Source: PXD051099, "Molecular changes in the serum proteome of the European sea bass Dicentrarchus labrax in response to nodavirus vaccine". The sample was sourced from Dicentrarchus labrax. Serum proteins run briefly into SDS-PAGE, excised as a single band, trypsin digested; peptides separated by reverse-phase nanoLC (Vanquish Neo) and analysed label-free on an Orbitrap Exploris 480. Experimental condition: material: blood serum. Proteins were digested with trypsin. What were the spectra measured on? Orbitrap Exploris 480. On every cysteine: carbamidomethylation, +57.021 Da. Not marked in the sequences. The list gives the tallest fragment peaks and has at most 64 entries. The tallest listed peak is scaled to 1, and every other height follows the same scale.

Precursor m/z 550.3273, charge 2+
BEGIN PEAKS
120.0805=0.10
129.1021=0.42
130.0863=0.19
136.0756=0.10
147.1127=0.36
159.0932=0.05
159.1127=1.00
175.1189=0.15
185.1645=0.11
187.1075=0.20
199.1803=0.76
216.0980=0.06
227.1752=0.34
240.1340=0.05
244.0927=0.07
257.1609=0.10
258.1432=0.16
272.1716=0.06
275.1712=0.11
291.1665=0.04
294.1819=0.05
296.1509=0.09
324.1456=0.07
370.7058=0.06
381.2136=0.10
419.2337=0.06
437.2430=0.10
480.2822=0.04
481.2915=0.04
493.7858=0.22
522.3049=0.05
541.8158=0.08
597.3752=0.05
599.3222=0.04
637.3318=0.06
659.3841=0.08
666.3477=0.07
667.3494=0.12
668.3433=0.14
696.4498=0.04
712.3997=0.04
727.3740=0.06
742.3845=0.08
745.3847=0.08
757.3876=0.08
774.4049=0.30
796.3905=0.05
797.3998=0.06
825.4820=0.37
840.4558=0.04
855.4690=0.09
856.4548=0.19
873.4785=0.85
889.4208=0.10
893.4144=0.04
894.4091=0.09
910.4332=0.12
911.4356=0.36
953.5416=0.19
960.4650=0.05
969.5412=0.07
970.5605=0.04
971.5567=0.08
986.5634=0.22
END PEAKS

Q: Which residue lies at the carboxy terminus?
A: K, that is, lysine.

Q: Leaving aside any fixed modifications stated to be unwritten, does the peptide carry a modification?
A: No.

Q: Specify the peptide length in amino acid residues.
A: Residue count: 9.

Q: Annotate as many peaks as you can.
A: [(147.11, "y1"), (275.17, "y2"), (659.38, "y5"), (774.40, "y6"), (873.48, "y7"), (437.24, "y7++"), (986.56, "y8"), (493.79, "y8++"), (227.18, "b2"), (597.38, "b5"), (825.48, "b7"), (953.54, "b8"), (129.10, "y1-H2O"), (130.09, "y1-NH3"), (257.16, "y2-H2O"), (258.14, "y2-NH3"), (757.39, "y6-NH3"), (855.47, "y7-H2O"), (856.45, "y7-NH3"), (969.54, "y8-NH3"), (199.18, "a2"), (541.82, "parent-NH3++")]

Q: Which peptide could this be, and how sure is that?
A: LLVDRVEQK [almost certain]

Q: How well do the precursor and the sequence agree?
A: The theoretical m/z is 550.3271, which gives an error of +0.3 ppm.

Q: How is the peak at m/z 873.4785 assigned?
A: m/z 873.4785 represents y7, namely the last 7 residues (VDRVEQK), charge 1+.

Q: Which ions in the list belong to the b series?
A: b2, b5, b7 and b8.

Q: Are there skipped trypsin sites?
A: Missed after R5; count 1.